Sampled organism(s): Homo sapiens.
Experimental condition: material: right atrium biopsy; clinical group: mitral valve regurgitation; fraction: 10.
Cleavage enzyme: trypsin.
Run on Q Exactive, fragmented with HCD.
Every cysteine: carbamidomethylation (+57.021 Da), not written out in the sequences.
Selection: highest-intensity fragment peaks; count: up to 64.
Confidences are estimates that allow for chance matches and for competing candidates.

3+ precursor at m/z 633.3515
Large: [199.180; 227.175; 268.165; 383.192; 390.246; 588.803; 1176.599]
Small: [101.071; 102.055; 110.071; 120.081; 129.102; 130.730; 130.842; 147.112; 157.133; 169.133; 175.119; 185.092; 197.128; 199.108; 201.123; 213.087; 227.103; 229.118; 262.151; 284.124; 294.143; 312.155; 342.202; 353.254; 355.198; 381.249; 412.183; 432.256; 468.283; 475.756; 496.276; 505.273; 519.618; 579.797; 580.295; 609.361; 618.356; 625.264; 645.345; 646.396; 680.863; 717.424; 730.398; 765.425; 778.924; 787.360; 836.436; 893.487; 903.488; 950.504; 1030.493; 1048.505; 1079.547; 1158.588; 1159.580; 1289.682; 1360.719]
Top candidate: ILN(+0.98)PVAIPEGQFIDSRK
Match confidence: confident
PTMs: deamidation on N3 | Elemental formula: C86H140N22O26 | Calculated mass: 1897.0309 Da | Error: +0.9 ppm | Intensity explained: 87% | Backbone bonds with an ion: 14 of 16 | Organism: Homo sapiens | Neutral mass: 1897.033 Da
Ions assigned: 101.071 Q immonium, 102.055 E immonium, 120.081 F immonium, 129.102 y1-H2O, 147.112 y1, 169.133 int. PV-CO, 185.092 int. N(+0.98)P-CO, 197.128 int. PV, 199.108 int. PE-CO, 199.180 a2, 201.123 int. LN(+0.98)-CO, 213.087 int. N(+0.98)P, 227.103 int. PE, 227.175 b2, 229.118 int. LN(+0.98), 268.165 int. PVA, 284.124 int. PEG, 312.155 int. N(+0.98)PV, 342.202 b3, 381.249 int. PVAI, 383.192 int. N(+0.98)PVA, 390.246 y3, 412.183 int. PEGQ, 475.756 y8^2, 505.273 y4, 519.618 y14^3, 579.797 y10-H2O^2, 580.295 y10-NH3^2, 588.803 y10^2, 609.361 b6, 618.356 y5, 645.345 y11^2, 680.863 y12^2, 730.398 y13^2, 765.425 y6, 778.924 y14^2, 836.436 y15^2, 893.487 y7, 950.504 y8, 1079.547 y9, 1158.588 y10-H2O, 1159.580 y10-NH3, 1176.599 y10, 1289.682 y11, 1360.719 y12